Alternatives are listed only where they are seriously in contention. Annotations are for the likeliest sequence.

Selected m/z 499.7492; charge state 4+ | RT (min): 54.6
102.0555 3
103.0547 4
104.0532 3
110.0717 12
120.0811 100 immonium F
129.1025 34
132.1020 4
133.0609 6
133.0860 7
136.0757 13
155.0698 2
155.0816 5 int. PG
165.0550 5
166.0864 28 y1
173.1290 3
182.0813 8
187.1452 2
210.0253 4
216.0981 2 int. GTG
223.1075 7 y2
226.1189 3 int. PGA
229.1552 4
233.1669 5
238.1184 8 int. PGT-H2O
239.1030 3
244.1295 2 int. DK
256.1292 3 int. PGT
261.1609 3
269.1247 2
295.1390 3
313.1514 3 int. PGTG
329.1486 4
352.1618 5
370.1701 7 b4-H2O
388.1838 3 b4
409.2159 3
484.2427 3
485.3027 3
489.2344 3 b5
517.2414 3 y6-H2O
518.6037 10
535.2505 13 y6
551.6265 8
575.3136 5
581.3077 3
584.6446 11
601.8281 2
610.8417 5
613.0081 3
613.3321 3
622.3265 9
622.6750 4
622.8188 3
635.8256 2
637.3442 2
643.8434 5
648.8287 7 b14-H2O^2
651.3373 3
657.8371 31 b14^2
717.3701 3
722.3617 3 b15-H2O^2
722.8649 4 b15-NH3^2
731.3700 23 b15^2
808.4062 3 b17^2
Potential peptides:
1) SGDKTKKPGAGDTAFPGTGGF, high, 90%
Modifications: none | Chemical formula: C87H134N24O30 | Mass error: -1.0 ppm | Share of listed intensity explained: 53% | Bond coverage: 7 of 20 | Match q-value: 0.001 | Protein's organism: Homo sapiens | Residues the ladder does not order: S1-K4, K6-A14, P16-G17, T18-G19

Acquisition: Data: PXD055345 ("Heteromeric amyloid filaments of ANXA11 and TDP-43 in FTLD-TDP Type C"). The sample derives from Homo sapiens. Cleavage enzyme: chymotrypsin. Run on Q Exactive Plus, fragmented with HCD.